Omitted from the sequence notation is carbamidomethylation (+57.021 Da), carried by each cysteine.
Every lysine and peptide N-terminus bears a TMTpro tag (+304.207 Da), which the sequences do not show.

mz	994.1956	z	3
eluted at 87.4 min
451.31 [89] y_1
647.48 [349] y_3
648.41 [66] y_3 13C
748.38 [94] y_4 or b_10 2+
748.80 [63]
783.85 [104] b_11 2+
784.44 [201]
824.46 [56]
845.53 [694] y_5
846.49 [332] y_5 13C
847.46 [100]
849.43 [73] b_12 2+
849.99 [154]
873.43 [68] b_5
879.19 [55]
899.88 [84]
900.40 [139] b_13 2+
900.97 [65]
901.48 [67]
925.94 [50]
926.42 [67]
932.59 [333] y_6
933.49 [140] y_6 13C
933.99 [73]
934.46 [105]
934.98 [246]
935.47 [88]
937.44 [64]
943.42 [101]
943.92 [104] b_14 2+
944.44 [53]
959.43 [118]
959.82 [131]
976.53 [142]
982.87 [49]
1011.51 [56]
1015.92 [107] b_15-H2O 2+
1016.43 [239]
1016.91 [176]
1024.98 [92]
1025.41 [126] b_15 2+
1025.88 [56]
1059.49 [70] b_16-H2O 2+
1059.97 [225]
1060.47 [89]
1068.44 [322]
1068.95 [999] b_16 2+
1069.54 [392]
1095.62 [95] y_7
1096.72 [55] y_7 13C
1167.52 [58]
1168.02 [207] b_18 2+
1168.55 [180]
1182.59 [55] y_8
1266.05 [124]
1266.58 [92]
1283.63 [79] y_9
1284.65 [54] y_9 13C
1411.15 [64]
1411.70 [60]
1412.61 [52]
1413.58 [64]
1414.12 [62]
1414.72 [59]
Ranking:
* EARPDFNFTLAMTSYSPTPVK, confident
Modifications: only the fixed ones
Theoretical neutral mass: 2979.5661 Da
Cleavages seen: 9 of 20
Protein's organism: Streptomyces formicae
Neutral mass: 2979.565 Da
Stretches of unproven order: E1-D5, F6-A11, P17-T18, P19-V20

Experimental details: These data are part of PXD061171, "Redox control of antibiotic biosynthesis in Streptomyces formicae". The sample material stems from Streptomyces formicae. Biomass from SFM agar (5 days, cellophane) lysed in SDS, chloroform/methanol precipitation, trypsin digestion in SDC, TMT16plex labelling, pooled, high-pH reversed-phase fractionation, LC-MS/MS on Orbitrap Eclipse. The proteins underwent trypsin digestion. Fragmentation by CID; spectra measured on Orbitrap Eclipse. Low-resolution MS/MS; allow 0.5 m/z on fragment masses.